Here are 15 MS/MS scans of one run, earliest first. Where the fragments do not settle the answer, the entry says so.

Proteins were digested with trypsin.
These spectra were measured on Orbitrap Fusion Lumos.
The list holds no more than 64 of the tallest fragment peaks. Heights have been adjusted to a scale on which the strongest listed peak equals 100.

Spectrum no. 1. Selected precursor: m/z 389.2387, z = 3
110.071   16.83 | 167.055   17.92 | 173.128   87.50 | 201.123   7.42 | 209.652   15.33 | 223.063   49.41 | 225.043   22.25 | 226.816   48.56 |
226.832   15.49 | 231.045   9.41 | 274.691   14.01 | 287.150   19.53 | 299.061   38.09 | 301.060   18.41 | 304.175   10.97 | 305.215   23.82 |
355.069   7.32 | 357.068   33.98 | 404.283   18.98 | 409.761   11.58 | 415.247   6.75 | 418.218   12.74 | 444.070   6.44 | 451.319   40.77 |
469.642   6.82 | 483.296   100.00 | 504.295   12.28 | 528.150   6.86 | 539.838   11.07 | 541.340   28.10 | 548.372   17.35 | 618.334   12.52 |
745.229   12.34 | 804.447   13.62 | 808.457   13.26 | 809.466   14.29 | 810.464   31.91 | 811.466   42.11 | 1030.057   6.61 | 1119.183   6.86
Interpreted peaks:
- y1+ +K[TMTpro], 451.319
- y2+ +P, 548.372
- y2++, 274.691
- y4++ +RN, 409.761
- y5++ +F, 483.296
- y6++ +L, 539.838
- b2+ +SL, 201.123
- b4+ +FR, 504.295
- b5+ +N, 618.334
- a2+, 173.128
- int. FRN, 418.218
- whole tag, 305.215
Interpretation: SLFRNPK[TMTpro] 99%
Intensity explained: 39%
Cleavages seen: 6 of 6

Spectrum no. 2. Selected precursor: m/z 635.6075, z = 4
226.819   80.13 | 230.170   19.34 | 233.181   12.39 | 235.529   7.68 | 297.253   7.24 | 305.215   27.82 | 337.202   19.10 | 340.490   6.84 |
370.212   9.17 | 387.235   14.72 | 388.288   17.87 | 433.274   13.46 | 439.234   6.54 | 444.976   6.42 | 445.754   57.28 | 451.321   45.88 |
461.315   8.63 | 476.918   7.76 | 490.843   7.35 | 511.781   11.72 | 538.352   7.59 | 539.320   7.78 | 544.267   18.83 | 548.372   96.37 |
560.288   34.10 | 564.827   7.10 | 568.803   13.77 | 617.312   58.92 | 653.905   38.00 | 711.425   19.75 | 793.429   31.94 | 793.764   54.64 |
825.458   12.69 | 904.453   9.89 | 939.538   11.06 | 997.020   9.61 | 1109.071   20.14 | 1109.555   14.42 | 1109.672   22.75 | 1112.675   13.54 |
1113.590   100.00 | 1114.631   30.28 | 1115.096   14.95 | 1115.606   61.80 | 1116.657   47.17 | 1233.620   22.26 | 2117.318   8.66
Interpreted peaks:
- y1+ +K[TMTpro], 451.321
- y2+ +P, 548.372
- y3++ +K[TMTpro], 490.843
- y5++ +YY, 653.905
- y6++ +N[Deamidated], 711.425
- y8++ +NN, 825.458
- b1+ +[TMTpro]-R, 461.315
- b5++, 445.754
- b8+ +NNN[Deamidated], 1233.620
- b8++, 617.312
- whole tag, 305.215
Interpretation: [TMTpro]-RVTNDNNN[Deamidated]YYK[TMTpro]PK[TMTpro] 45% / [TMTpro]-RVTNDNN[Deamidated]NYYK[TMTpro]PK[TMTpro] 30% / [TMTpro]-RVTNDN[Deamidated]NNYYK[TMTpro]PK[TMTpro] 20%
The fragments leave the site open.

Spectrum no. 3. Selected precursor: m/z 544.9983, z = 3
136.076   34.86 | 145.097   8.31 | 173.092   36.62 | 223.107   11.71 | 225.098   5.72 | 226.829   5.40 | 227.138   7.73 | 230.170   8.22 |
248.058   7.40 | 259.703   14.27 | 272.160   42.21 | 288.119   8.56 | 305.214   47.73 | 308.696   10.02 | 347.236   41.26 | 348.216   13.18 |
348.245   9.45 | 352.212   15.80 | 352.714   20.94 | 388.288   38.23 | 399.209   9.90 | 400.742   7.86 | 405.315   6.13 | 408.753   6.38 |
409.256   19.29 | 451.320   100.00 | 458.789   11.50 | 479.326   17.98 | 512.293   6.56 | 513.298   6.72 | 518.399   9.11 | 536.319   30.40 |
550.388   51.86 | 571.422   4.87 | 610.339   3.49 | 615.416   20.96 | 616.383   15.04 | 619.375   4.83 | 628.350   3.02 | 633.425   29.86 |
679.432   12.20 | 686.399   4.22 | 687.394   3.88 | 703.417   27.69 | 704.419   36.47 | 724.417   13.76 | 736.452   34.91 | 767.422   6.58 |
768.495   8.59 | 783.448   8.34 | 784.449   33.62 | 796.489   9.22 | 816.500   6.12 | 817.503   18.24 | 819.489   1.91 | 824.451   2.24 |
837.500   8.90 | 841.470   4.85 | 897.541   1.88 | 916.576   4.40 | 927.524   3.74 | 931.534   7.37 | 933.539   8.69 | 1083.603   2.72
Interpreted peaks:
- y1+ +K[TMTpro], 451.320
- y2+ +V, 550.388
- y3+ +E, 679.432
- y4+ +G, 736.452
- y5+ +T, 837.500
- b3+ +K[TMTpro]LS, 633.425
- b4+ +Y, 796.489
- b5+ +T, 897.541
- b7+ +GE, 1083.603
- y5-H2O+, 819.489
- b3-H2O+, 615.416
- a1+, 405.315
- a2+, 518.399
- a4+, 768.495
- int. TGE, 288.119
- imm Y, 136.076
- whole tag, 305.214
Interpretation: K[TMTpro]LSYTGEVK[TMTpro] 70% / [TMTpro]-KLSYTGEVK[TMTpro] 20%
The fragments leave the site open.

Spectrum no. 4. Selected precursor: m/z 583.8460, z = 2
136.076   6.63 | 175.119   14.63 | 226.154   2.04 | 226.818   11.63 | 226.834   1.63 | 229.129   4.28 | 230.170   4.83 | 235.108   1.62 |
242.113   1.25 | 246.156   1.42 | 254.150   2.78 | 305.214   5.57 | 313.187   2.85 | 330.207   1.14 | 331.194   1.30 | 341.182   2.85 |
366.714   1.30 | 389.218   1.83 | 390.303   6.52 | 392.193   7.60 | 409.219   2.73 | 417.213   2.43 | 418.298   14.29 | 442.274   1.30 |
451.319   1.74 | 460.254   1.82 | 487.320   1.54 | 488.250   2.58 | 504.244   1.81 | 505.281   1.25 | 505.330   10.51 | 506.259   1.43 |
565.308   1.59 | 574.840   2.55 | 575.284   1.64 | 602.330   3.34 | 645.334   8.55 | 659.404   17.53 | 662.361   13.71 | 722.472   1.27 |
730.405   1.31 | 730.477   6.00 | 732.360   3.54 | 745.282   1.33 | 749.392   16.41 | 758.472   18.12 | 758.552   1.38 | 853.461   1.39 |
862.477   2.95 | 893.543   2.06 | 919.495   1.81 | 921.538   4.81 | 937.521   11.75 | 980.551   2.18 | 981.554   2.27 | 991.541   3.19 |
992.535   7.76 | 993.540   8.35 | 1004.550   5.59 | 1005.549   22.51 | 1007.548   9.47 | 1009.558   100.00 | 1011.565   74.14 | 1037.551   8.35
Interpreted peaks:
- y1+ +R, 175.119
- y2+ +A, 246.156
- y3+ +Y, 409.219
- y5+ +GV, 565.308
- y6+ +P, 662.361
- y7+ +S, 749.392
- b1+ +[TMTpro]-I, 418.298
- b2+ +S, 505.330
- b4+ +PG, 659.404
- b5+ +V, 758.472
- b6+ +Y, 921.538
- y2-NH3+, 229.129
- y3-NH3+, 392.193
- y6-NH3+, 645.334
- y7-NH3+, 732.360
- b2-H2O+, 487.320
- a1+, 390.303
- a5+, 730.477
- a6+, 893.543
- precursor-H2O++, 574.840
- int. SPG, 242.113
- int. PGV, 254.150
- int. SPGV, 341.182
- int. PGVY, 417.213
- int. PGVYA, 488.250
- imm Y, 136.076
- whole tag, 305.214
Interpretation: [TMTpro]-ISPGVYAR 99%
Intensity explained: 37%
Cleavages seen: 7 of 7
Cleavage: one end was not made by the enzyme

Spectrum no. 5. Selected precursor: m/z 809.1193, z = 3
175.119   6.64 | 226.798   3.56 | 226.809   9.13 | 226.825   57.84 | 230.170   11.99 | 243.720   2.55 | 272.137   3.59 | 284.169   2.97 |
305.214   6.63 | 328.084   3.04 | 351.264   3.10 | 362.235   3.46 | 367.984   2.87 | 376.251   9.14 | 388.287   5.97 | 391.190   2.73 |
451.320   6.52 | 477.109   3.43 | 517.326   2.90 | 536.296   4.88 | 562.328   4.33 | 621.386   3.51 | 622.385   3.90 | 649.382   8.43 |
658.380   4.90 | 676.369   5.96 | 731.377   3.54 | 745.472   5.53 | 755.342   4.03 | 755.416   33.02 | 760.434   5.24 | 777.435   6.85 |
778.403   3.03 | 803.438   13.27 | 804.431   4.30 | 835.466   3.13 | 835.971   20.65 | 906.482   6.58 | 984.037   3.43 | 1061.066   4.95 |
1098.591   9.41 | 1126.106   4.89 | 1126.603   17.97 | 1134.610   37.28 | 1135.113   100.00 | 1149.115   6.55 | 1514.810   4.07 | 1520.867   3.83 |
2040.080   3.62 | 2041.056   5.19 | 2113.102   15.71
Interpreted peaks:
- y1+ +R, 175.119
- y7+, 755.416
- y9++ +QK[TMTpro], 658.380
- y11++ +GF, 760.434
- b1+ +[TMTpro]-G, 362.235
- b3+ +SS, 536.296
- b4+ +L, 649.382
- b5+ +Q, 777.435
- b6+ +Q[Deamidated], 906.482
- b10++, 835.971
- b13++ +PAQ, 984.037
- b16++ +AVN, 1126.106
- y2-NH3+, 272.137
- a4+, 621.386
- precursor-NH3+++, 803.438
- whole tag, 305.214
Interpretation: [TMTpro]-GSSLQQ[Deamidated]GFQK[TMTpro]PAQAVNR 95%
Intensity explained: 27%
Cleavages seen: 9 of 16

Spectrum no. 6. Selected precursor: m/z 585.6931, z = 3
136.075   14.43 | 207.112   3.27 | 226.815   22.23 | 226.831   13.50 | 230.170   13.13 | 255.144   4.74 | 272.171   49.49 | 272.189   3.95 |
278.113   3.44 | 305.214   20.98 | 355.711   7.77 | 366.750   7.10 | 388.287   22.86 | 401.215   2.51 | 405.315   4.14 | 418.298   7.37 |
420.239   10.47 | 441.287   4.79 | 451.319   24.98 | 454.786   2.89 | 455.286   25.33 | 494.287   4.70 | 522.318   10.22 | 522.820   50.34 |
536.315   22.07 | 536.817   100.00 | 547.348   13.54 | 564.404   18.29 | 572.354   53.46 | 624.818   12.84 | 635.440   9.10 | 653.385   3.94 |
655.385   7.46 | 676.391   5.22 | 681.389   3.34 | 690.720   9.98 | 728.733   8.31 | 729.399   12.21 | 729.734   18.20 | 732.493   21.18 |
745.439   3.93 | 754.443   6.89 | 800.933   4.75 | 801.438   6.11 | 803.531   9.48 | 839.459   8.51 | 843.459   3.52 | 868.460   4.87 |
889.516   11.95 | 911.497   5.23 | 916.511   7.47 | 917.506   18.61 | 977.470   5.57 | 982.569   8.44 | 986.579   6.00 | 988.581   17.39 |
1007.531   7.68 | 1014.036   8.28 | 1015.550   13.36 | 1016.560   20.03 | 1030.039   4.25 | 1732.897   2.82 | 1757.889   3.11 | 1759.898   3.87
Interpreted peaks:
- y1+ +K[TMTpro], 451.319
- y2+ +L, 564.404
- y3+ +A, 635.440
- y4+ +P, 732.493
- y4++, 366.750
- y5+ +A, 803.531
- b2+ +YN, 278.113
- b3++ +K[TMTpro], 355.711
- b4+ +E, 839.459
- imm Y, 136.075
- whole tag, 305.214
Interpretation: YNK[TMTpro]EIAPALK[TMTpro] 99%
Intensity explained: 17%
Cleavages seen: 8 of 9

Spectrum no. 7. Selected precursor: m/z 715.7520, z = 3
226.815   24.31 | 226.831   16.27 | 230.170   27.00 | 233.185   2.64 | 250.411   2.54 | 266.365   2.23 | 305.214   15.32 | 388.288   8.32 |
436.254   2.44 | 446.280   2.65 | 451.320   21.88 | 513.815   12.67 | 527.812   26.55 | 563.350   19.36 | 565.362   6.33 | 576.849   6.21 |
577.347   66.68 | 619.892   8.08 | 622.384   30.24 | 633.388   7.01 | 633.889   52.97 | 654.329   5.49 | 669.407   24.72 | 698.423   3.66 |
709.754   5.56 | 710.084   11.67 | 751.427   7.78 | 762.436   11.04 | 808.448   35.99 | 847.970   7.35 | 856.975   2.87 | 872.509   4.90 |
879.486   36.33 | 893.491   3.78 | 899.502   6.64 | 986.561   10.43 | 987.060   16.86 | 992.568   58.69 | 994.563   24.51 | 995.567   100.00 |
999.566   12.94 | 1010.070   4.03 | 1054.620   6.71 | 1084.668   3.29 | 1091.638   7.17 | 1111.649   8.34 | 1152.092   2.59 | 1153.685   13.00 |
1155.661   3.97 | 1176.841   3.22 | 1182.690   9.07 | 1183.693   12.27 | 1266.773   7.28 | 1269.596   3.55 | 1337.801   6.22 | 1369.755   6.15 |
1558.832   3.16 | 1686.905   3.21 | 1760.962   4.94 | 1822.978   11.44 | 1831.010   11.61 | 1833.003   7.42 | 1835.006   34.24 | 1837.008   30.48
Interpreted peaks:
- y1+ +K[TMTpro], 451.320
- y2+ +N, 565.362
- y3+ +G, 622.384
- y4+ +E, 751.427
- y5+ +G, 808.448
- y6+ +A, 879.486
- y7+ +L, 992.568
- y8+ +V, 1091.638
- y11++ +GK[TMTpro]Y, 872.509
- b3++ +[TMTpro]-D[Dehydrated]GK[TMTpro], 446.280
- b4+ +Y, 1054.620
- b4++, 527.812
- b5+ +V, 1153.685
- b5++, 577.347
- b6+ +L, 1266.773
- b6++, 633.889
- b7+ +A, 1337.801
- b7++, 669.407
- b9++ +GE, 762.436
- b11++ +GN, 847.970
- precursor-H2O+++, 709.754
- precursor-NH3+++, 710.084
- whole tag, 305.214
Interpretation: [TMTpro]-D[Dehydrated]GK[TMTpro]YVLAGEGNK[TMTpro] 90%
Intensity explained: 49%
Cleavages seen: 10 of 11

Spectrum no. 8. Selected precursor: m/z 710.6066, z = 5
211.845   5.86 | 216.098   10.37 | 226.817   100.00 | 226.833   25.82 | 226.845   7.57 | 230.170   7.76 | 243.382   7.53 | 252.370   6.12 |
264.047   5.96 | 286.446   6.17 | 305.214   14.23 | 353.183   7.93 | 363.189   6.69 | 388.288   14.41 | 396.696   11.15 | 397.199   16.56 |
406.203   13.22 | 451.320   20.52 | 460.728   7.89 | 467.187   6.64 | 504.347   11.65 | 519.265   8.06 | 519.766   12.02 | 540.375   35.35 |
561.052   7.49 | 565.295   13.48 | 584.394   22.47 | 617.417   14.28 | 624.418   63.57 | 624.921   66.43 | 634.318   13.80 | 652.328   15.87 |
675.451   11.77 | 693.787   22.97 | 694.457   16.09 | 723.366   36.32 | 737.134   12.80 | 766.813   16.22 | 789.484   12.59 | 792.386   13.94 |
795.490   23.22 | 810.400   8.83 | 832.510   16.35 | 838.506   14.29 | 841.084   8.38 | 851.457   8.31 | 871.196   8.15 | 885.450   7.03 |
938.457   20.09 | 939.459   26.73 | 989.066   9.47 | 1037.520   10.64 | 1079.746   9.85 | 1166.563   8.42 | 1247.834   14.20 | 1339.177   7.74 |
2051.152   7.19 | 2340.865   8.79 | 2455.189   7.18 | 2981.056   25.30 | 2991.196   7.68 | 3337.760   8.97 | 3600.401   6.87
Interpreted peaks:
- y1+ +K[TMTpro], 451.320
- y4+ +PVK[TMTpro], 1079.746
- y4++, 540.375
- y6+ +PA, 1247.834
- y6++, 624.418
- y8+++ +AK[TMTpro], 584.394
- y9+++ +V, 617.417
- y12+++ +GTA, 693.787
- b2+ +[TMTpro]-ME, 565.295
- b3+ +S, 652.328
- b4+ +A, 723.366
- b5+ +S, 810.400
- b6+ +Q, 938.457
- b7+ +V, 1037.520
- b8+ +E, 1166.563
- b3-H2O+, 634.318
- b5-H2O+, 792.386
- whole tag, 305.214
- y6++ isotope, 624.921
- b6+ isotope, 939.459
Interpretation: [TMTpro]-MESASQVESSEGTAVAK[TMTpro]PAPVK[TMTpro]K[TMTpro] selected as M+1 99%
Intensity explained: 45%
Cleavages seen: 13 of 22

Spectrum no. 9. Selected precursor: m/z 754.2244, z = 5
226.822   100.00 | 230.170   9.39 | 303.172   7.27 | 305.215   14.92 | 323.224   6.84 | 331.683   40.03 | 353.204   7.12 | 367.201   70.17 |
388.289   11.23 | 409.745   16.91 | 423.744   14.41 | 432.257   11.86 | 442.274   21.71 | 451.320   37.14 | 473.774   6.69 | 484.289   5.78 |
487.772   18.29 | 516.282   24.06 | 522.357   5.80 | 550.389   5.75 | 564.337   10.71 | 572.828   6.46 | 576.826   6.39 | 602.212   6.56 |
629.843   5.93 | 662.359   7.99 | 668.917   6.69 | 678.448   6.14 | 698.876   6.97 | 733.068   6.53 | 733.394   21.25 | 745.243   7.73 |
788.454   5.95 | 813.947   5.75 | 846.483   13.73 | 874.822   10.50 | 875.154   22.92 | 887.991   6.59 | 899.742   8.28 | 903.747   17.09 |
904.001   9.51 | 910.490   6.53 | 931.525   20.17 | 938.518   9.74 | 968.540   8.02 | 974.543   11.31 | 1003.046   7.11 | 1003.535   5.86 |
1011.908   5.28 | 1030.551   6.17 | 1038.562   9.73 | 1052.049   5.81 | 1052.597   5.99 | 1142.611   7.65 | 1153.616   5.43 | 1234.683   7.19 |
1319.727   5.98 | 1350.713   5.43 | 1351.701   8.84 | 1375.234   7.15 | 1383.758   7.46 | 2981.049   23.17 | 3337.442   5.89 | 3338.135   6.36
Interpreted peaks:
- y1+ +K[TMTpro], 451.320
- y2+ +V, 550.389
- y3+ +Q, 678.448
- y7+, 1142.611
- y10++ +AEK[TMTpro], 887.991
- y11++ +T, 938.518
- y12++ +E, 1003.046
- y13++ +A, 1038.562
- y15+++ +NK[TMTpro], 874.822
- y17+++ +GL, 931.525
- y19+++ +LQ, 1011.908
- b1+ +[TMTpro]-H, 442.274
- b2++ +Y, 303.172
- b3+ +G, 662.359
- b3++, 331.683
- b4+ +A, 733.394
- b4++, 367.201
- b5+ +L, 846.483
- b5++, 423.744
- b6+ +Q, 974.543
- b6++, 487.772
- b7++ +G, 516.282
- b8++ +L, 572.828
- b9++ +N, 629.843
- b10+++ +K[TMTpro], 564.337
- whole tag, 305.215
- y15+++ isotope, 875.154
Interpretation: [TMTpro]-HYGALQGLNK[TMTpro]AETAEK[TMTpro]YGDEQVK[TMTpro] selected as M+1 99%
Intensity explained: 53%
Cleavages seen: 17 of 22

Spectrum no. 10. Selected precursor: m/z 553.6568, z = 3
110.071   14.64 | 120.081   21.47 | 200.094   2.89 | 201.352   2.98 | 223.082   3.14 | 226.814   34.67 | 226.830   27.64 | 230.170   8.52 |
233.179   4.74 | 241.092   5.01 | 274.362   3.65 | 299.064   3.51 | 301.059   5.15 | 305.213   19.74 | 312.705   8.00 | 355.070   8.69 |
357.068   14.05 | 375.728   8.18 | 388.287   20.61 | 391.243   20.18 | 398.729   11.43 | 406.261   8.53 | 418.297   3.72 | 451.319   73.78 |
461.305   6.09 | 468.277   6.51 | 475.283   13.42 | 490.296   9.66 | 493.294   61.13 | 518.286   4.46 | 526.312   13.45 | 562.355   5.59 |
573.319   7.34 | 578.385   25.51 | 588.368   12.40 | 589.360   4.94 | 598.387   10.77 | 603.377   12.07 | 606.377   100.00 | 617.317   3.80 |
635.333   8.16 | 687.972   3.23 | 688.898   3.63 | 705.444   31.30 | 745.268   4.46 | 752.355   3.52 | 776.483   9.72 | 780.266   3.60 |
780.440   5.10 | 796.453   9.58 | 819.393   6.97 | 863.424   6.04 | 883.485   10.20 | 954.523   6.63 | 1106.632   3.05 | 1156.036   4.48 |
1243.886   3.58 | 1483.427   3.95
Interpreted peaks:
- y1+ +K[TMTpro], 451.319
- y2+ +F, 598.387
- y4+ +D[Dehydrated]T, 796.453
- y4++, 398.729
- y5+ +S, 883.485
- y6+ +A, 954.523
- b1+ +[TMTpro]-T, 406.261
- b2+ +S, 493.294
- b3+ +I, 606.377
- b4+ +V, 705.444
- b5+ +A, 776.483
- b2-H2O+, 475.283
- b3-H2O+, 588.368
- a3+, 578.385
- imm F, 120.081
- whole tag, 305.213
Interpretation: [TMTpro]-TSIVASD[Dehydrated]TFK[TMTpro] 50% / [TMTpro]-TSIVASDT[Dehydrated]FK[TMTpro] 35% / other 15%
The fragments leave the site open.

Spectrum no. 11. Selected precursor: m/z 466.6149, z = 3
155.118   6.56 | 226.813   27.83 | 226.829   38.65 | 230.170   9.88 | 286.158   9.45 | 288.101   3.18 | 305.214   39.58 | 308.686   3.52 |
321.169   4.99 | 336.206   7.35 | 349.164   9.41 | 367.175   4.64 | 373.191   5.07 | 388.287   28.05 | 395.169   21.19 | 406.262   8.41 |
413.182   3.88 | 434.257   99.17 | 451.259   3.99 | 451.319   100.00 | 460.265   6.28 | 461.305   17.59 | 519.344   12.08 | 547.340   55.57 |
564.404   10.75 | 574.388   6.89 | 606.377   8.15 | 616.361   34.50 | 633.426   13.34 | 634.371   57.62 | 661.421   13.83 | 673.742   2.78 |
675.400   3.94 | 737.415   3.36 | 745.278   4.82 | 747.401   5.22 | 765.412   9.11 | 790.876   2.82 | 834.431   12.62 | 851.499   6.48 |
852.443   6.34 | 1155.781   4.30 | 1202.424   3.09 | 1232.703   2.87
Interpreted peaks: -
Interpretation: no reliable match

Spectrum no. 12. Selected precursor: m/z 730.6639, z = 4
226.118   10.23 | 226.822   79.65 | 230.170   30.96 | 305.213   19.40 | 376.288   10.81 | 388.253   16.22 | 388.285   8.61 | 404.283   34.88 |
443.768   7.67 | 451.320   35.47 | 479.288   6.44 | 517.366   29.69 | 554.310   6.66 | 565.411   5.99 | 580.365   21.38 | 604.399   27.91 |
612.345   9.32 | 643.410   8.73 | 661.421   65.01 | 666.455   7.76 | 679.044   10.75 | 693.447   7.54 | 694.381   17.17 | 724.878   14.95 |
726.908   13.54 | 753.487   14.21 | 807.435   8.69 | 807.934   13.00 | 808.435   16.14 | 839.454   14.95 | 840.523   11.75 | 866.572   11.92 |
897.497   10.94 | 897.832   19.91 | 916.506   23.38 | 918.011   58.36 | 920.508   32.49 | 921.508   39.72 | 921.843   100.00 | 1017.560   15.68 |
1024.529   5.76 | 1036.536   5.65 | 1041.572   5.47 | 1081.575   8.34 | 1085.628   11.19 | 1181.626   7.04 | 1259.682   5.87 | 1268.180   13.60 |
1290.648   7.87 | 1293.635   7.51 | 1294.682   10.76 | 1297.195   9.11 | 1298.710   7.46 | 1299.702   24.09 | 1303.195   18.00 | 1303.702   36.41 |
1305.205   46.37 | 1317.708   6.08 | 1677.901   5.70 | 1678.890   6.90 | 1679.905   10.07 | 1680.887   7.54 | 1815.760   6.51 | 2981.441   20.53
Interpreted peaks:
- y1+ +K[TMTpro], 451.320
- y2+ +E, 580.365
- y3+ +I, 693.447
- y4+ +F, 840.523
- y11++, 918.011
- y11+++, 612.345
- y13++ +AQ, 1017.560
- y18+++, 839.454
- b1+ +[TMTpro]-V, 404.283
- b2+ +L, 517.366
- b3+ +S, 604.399
- b4+ +G, 661.421
- b8+, 1085.628
- b4-H2O+, 643.410
- a1+, 376.288
- int. PAG, 226.118
- whole tag, 305.213
Interpretation: [TMTpro]-VLSGPQAQPAGDK[TMTpro]AEFIEK[TMTpro] with a sodium ion in place of a proton (+21.982 Da); the site is not settled 90%

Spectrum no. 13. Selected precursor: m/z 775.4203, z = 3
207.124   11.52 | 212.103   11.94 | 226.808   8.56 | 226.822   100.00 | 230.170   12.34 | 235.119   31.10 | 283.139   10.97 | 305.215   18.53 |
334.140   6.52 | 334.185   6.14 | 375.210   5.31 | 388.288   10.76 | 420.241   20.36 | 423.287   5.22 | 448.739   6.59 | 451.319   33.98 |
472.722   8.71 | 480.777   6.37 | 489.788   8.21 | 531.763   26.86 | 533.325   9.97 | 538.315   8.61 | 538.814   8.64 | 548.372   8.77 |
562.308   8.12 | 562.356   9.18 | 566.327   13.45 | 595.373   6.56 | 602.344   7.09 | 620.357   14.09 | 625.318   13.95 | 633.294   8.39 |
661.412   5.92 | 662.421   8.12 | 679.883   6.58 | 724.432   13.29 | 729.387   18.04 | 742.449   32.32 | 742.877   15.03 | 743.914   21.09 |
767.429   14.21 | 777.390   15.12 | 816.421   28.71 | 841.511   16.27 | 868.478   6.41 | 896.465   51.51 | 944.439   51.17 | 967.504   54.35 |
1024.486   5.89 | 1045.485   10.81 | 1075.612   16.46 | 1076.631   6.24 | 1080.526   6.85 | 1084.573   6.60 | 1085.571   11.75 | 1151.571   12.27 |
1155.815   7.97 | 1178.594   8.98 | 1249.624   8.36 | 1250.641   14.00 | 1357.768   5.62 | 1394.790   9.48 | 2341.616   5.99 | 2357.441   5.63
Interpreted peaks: -
Interpretation: no confident match

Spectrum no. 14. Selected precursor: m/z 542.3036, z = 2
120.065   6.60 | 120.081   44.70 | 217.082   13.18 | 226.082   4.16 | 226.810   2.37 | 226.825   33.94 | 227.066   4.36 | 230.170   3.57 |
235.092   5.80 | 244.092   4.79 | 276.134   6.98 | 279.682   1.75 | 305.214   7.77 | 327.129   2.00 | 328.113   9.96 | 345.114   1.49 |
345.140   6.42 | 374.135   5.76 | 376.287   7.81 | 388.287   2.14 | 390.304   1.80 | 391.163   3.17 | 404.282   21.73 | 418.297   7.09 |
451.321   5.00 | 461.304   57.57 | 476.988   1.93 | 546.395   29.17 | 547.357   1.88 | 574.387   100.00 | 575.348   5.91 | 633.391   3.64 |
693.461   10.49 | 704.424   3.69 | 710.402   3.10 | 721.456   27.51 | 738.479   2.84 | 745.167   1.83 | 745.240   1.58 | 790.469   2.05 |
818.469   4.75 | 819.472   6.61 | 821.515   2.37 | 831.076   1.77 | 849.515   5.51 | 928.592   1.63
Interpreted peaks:
- y1+ +T, 120.065
- y2+ +D, 235.092
- b1+ +[TMTpro]-V, 404.282
- b2+ +G, 461.304
- b3+ +L, 574.387
- b4+ +F, 721.456
- b5+ +Q, 849.515
- y2-H2O+, 217.082
- y3-H2O+, 345.140
- a1+, 376.287
- a3+, 546.395
- a4+, 693.461
- a5+, 821.515
- int. QD, 244.092
- int. FQ, 276.134
- int. FQD, 391.163
- imm F, 120.081
- whole tag, 305.214
Interpretation: [TMTpro]-VGLFQDT 99%
Intensity explained: 74%
Cleavages seen: 6 of 6
Cleavage: one end was not made by the enzyme

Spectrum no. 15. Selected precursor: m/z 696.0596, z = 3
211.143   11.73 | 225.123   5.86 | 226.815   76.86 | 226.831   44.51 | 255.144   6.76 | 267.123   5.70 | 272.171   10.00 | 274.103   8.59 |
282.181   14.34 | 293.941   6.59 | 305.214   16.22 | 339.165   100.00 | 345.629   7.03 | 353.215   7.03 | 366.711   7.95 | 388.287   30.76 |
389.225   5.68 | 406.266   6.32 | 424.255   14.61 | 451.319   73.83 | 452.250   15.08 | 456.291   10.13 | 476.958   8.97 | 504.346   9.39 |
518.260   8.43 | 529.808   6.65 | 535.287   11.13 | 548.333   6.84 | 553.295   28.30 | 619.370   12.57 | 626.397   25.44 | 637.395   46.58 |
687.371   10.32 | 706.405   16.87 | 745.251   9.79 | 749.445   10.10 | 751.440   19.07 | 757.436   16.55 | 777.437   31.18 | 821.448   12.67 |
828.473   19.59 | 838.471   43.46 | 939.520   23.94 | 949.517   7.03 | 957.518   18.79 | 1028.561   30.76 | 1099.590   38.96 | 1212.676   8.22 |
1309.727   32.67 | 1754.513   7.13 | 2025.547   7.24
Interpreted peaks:
- y2+ +PR, 272.171
- y4+ +IA, 456.291
- y6+ +GI, 626.397
- y7+ +M, 757.436
- y8+ +A, 828.473
- y9+ +E, 957.518
- y10+ +A, 1028.561
- y11+ +A, 1099.590
- y12+ +L, 1212.676
- y13+ +P, 1309.727
- b3+ +SAD, 274.103
- b4+ +K[TMTpro], 706.405
- b5+ +A, 777.437
- b5++, 389.225
- b8++ +PLA, 529.808
- y2-NH3+, 255.144
- a5+, 749.445
- int. APL, 282.181
- int. APLA, 353.215
- int. PLAAEA, 553.295
- int. ADK[TMTpro], 619.370
- whole tag, 305.214
Interpretation: SADK[TMTpro]APLAAEAMGIIAPR 99%
Intensity explained: 37%
Cleavages seen: 12 of 17